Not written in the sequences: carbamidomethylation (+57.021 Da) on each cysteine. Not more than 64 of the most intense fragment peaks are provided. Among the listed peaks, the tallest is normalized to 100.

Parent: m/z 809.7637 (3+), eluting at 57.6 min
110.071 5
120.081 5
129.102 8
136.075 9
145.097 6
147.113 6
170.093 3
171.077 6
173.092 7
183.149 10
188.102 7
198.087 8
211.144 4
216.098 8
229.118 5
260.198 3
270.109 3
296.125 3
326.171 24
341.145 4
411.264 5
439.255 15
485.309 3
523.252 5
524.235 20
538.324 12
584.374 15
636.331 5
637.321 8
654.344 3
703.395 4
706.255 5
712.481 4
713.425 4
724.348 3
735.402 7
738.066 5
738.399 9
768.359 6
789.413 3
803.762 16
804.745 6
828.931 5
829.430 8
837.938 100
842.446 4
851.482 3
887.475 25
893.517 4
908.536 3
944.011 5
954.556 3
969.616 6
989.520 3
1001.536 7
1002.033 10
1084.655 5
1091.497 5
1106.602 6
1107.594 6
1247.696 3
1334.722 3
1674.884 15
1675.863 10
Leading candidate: QSPIDIVPGDASYDSGLKPLNLK (confidence 0.99)
Molecular formula: C108H175N27O36
Calculated monoisotopic mass: 2426.2693 Da
Mass error: -0.0 ppm
Explained intensity: 81%
Cleavages seen: 15 of 22
Observed mass: 2426.269 Da
Order not fixed by the main ion series: Q1-S2, P3-I4, G9-D10, S15-L17, P19-N21
What each peak is: 837.938 y16^2, 887.475 y17^2, 326.171 int. PID, 524.235 b5-NH3, 803.762 parent-H2O^3, 584.374 y5, 439.255 int. PIDI, 1674.884 y16, 538.324 int. PIDIV, 183.149 int. PI-CO, 1002.033 y19^2 iso1, 738.399 y21^3 iso1, 136.075 Imm-Y, 216.098 b2, 129.102 y1-H2O, 198.087 b2-H2O, 637.321 b6-NH3, 829.430 y16-NH3^2, 735.402 b7-H2O, 1001.536 y19^2, 188.102 a2, 1106.602 y21^2, 147.113 y1, 969.616 y9, 738.066 y21^3, 523.252 b5-H2O, 1084.655 y10, 636.331 b6-H2O, 944.011 y18^2, 828.931 y16-H2O^2, 229.118 int. ID, 211.144 int. PI, 341.145 int. PGDA, 703.395 y13^2, 712.481 y6, 1247.696 y11, 1334.722 y12, 654.344 b6, 270.109 int. PGD, 789.413 y15^2, 296.125 b3-NH3, 485.309 y9^2, 260.198 y2

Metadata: Taxonomy: Scophthalmus maximus. Experimental condition: material: liver lipid droplets; time: 48 hours post-injection; treatment: PBS injection (control). Cleaved with trypsin. Instrument used: Q Exactive HF. Fragmentation used: HCD.